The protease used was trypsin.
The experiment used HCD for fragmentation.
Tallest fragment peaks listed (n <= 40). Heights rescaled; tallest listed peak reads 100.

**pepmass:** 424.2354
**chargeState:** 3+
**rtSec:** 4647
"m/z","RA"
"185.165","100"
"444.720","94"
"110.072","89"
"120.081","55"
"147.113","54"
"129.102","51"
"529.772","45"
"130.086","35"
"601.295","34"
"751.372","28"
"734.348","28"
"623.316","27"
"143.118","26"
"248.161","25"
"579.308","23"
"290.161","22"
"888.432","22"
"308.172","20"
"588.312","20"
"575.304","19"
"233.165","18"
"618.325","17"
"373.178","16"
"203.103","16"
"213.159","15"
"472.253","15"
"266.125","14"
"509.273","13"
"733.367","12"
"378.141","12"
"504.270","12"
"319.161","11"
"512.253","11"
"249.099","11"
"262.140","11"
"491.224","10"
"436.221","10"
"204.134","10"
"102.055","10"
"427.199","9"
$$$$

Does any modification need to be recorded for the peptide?
No, none.

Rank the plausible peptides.
LVGIHQNGGFTK 99%

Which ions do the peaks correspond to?
m/z 147.113: y1
m/z 248.161: y2
m/z 509.273: y5
m/z 623.316: y6
m/z 751.372: y7
m/z 888.432: y8
m/z 444.720: y8^2
m/z 529.772: y10^2
m/z 579.308: y11^2
m/z 213.159: b2
m/z 129.102: y1-H2O
m/z 130.086: y1-NH3
m/z 733.367: y7-H2O
m/z 734.348: y7-NH3
m/z 185.165: a2
m/z 266.125: internal HQ
m/z 308.172: internal GIH
m/z 110.072: imm(H)
m/z 120.081: imm(F)

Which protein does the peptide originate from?
Protein wntless homolog (WLS, Q5T9L3), residues 221 to 232.